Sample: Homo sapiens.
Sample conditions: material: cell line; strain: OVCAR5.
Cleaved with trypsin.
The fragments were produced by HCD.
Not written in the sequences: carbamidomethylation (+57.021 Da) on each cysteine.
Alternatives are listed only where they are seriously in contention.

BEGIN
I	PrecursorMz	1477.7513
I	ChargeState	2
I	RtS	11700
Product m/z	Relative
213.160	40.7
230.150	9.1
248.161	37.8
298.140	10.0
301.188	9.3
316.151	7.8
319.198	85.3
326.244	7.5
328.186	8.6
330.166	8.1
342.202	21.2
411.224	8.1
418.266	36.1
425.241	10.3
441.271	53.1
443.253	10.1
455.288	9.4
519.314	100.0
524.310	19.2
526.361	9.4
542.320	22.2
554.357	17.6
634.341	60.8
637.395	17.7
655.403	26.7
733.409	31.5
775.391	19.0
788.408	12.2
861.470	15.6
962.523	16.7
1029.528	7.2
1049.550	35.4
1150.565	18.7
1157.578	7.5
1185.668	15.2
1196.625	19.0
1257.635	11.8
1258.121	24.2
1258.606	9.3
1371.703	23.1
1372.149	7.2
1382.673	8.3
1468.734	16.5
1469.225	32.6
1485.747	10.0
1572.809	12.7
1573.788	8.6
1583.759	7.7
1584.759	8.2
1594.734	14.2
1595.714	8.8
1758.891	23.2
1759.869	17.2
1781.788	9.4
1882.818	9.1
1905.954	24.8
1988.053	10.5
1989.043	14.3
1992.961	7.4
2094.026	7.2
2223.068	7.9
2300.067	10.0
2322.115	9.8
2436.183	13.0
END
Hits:
1. VILDLTPNYRGENSWFSTQVDTVATK | 0.99
Modifications: none; Formula: C132H204N34O43; Calculated monoisotopic mass: 2953.4822 Da; Precursor error: +2.0 ppm; Matched intensity: 75%; Bonds covered: 18 of 25; Protein match: Amino acid transporter heavy chain SLC3A2 (SLC3A2, P08195); Organism: Homo sapiens; Observed mass: 2953.488 Da; Residues the ladder does not order: V1-I2, P7-R10, G11-E12, N13-S14, T25-K26
Explained peaks:
m/z 213.160: b2
m/z 230.150: y2-H2O
m/z 248.161: y2
m/z 298.140: internal-VDT-H2O
m/z 301.188: y3-H2O
m/z 316.151: internal-VDT
m/z 319.198: y3
m/z 326.244: b3
m/z 330.166: internal-DLT
m/z 342.202: internal-ILD
m/z 418.266: y4
m/z 441.271: b4
m/z 443.253: internal-LDLT
m/z 455.288: internal-ILDL
m/z 519.314: y5
m/z 526.361: a5
m/z 554.357: b5
m/z 634.341: y6
m/z 637.395: b6-H2O
m/z 655.403: b6
m/z 733.409: y7
m/z 861.470: y8
m/z 962.523: y9
m/z 1049.550: y10
m/z 1150.565: y20++
m/z 1185.668: b10
m/z 1196.625: y11
m/z 1257.635: y22++
m/z 1468.734: p-H2O++
m/z 1469.225: p-NH3++
m/z 1572.809: b14
m/z 1583.759: y14
m/z 1584.759: y14 13C
m/z 1758.891: b15
m/z 1905.954: b16
m/z 1992.961: b17
m/z 2094.026: b18
m/z 2300.067: y20
m/z 2436.183: b21